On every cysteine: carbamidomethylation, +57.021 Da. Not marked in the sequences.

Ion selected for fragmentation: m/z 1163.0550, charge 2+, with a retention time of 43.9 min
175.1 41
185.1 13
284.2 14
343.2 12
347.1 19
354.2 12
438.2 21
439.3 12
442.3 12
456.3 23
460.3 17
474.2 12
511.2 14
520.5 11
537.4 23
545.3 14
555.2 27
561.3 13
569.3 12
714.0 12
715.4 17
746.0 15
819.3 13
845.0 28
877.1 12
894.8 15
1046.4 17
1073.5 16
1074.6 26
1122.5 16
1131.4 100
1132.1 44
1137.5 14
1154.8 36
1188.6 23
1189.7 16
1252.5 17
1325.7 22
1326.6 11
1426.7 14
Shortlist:
#1 LGTTTVYVTHDQTEAM[Oxidation]TLGDR (prob. 90%)
Chemical formula: C97H157N27O37S
Calculated mass: 2324.0954 Da
Error: +0.0 ppm
Intensity explained: 43%
Backbone bonds with an ion: 9 of 20
Taxon: Mycolicibacterium smegmatis
Observed mass: 2324.095 Da
Fragment assignments:
| m/z | ion |
|---|---|
| 175.1 | y1 |
| 347.1 | y3 |
| 456.3 | b5-H2O |
| 460.3 | y4 |
| 474.2 | b5 |
| 537.4 | b10++ |
| 545.3 | a6 |
| 555.2 | b6-H2O |
| 561.3 | y5 |
| 569.3 | y10++ |
| 746.0 | y13++ |
| 877.1 | y15++ |
| 1073.5 | b10 |
| 1137.5 | y10 |
| 1154.8 | prec-NH3++ |
| 1188.6 | b11 |
| 1189.7 | b11 isotope |
| 1252.5 | y11 |

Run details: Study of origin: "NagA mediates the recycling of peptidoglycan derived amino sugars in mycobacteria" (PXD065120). This one is from Mycolicibacterium smegmatis. Cleaved with trypsin. The instrument in this experiment was Orbitrap Fusion. The fragment scans are low resolution (about ±0.5 m/z).